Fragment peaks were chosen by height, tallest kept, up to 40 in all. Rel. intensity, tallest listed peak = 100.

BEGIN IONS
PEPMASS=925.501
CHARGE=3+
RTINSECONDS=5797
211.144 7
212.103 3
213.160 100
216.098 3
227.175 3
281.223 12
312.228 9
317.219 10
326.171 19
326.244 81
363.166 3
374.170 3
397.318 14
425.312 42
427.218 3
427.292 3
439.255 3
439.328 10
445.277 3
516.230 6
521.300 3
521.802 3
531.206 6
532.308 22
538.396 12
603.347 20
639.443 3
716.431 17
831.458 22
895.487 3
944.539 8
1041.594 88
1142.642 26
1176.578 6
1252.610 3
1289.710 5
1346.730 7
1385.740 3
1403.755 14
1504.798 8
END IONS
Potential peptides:
1. VLIVITDGEQTTTGGFTPLDIASQGIK (confidence 0.99)
Chemical formula: C123H204N30O42
Theoretical neutral mass: 2773.4749 Da
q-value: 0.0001
Neutral mass: 2773.481 Da
Order not fixed by the main ion series: V1-L2, D7-T12, G25-K27
Assignments:
317.219	y3
445.277	y4
532.308	y5
603.347	y6
716.431	y7
831.458	y8
944.539	y9
1041.594	y10
521.300	y10^2
1142.642	y11
1289.710	y12
1346.730	y13
1403.755	y14
1504.798	y15
213.160	b2
326.244	b3
425.312	b4
538.396	b5
639.443	b6
1385.740	y14-18
397.318	a4
211.144	int PL
216.098	int SQ
227.175	int LI
326.171	int PLD
363.166	int TGGF
427.218	int TPLD
427.292	int IVIT
439.255	int PLDI
439.328	int LIVI
521.802	y10^2 iso1

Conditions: Proteolytic enzyme: trypsin. Note that the instrument was Q Exactive.